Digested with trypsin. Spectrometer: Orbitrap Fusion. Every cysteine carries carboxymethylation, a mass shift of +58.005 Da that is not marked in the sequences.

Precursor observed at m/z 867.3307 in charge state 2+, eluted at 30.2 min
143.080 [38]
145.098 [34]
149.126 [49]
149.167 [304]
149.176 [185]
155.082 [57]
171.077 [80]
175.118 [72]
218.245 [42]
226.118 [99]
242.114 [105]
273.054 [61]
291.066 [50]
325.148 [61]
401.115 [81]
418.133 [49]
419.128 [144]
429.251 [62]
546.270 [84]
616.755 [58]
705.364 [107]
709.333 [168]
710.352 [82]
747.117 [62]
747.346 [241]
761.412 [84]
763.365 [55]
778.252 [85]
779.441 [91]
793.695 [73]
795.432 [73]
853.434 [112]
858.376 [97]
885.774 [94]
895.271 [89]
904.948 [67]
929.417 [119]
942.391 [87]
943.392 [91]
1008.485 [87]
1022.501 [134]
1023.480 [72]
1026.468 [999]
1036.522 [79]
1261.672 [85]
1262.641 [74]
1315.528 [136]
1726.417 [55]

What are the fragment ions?
175.118 = y(1)+ +R, 546.270 = y(5)+, 709.333 = y(6)+ +Y, 929.417 = y(8)+ +GY, 1026.468 = y(9)+ +P, 1315.528 = y(11)+ +CQ, 291.066 = b(2)+ +CE, 419.128 = b(3)+ +Q, 273.054 = b(2)-H2O+, 401.115 = b(3)-H2O+

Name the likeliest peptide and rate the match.
CEQCQPGYYGDAQR [99%]

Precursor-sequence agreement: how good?
Since the calculated m/z is 867.3301, the error works out to +0.6 ppm.

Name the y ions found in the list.
y1, y5, y6, y8, y9 and y11.